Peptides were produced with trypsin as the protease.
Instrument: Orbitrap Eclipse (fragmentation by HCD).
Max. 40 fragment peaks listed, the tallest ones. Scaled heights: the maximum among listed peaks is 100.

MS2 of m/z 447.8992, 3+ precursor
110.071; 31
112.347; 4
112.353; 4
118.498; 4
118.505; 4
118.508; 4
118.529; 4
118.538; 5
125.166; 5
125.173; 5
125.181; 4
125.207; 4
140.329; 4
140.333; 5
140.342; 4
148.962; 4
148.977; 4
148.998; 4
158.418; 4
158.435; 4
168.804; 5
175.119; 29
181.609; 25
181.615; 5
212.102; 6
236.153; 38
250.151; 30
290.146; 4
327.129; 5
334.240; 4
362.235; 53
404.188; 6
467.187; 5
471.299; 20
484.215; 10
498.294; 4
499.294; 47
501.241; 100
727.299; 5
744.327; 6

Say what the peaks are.
175.12 is y_1 +R | 290.15 is y_2 +D | 404.19 is y_3 +N | 501.24 is y_4 +P | 744.33 is y_6 +QD | 362.24 is b_1 +[TMTpro]-G | 499.29 is b_2 +H | 250.15 is b_2^2 | 484.22 is y_4-NH3 | 727.30 is y_6-NH3 | 334.24 is a_1 | 471.30 is a_2 | 212.10 is internal PN | 327.13 is internal DPN | 110.07 is imm H

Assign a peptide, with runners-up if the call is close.
[TMTpro]-GHVQDPNDR (prob. 99%)

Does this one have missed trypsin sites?
No missed sites.

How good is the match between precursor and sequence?
The calculated value is m/z 447.8992, and the resulting error is 0.0 ppm.